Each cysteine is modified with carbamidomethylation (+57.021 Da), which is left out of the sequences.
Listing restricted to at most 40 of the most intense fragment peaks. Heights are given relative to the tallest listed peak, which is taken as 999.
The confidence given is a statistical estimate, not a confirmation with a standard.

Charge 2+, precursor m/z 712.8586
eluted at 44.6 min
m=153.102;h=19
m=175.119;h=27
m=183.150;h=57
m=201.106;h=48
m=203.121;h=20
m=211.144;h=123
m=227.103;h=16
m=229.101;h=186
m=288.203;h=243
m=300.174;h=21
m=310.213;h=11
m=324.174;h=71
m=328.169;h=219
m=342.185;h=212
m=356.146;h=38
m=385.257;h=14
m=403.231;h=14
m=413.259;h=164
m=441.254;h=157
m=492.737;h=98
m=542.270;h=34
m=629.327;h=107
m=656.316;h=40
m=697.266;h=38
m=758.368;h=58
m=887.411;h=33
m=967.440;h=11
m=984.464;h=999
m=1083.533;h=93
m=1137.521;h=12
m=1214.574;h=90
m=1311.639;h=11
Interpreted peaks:
- 175.119: y1
- 288.203: y2
- 403.231: y3
- 629.327: y5
- 758.368: y6
- 887.411: y7
- 984.464: y8
- 492.737: y8 2+
- 1083.533: y9
- 542.270: y9 2+
- 1214.574: y10
- 656.316: y11 2+
- 211.144: b2
- 342.185: b3
- 441.254: b4
- 1137.521: b10
- 967.440: y8-NH3
- 324.174: b3-H2O
- 183.150: a2
- 413.259: a4
- 201.106: int(PM-CO)
- 227.103: int(PE)
- 229.101: int(PM)
- 328.169: int(PMV)
- 356.146: int(PEE)
- 697.266: int(PEEPED)
Hits:
- LPMVPEEPEDLR (prob. 99%)
Mods: none
Elemental formula: C62H101N15O21S
Error: +0.7 ppm
Backbone bonds with an ion: 10 of 11
Neutral mass: 1423.703 Da

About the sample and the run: Sample: Homo sapiens. The fragmentation method was HCD.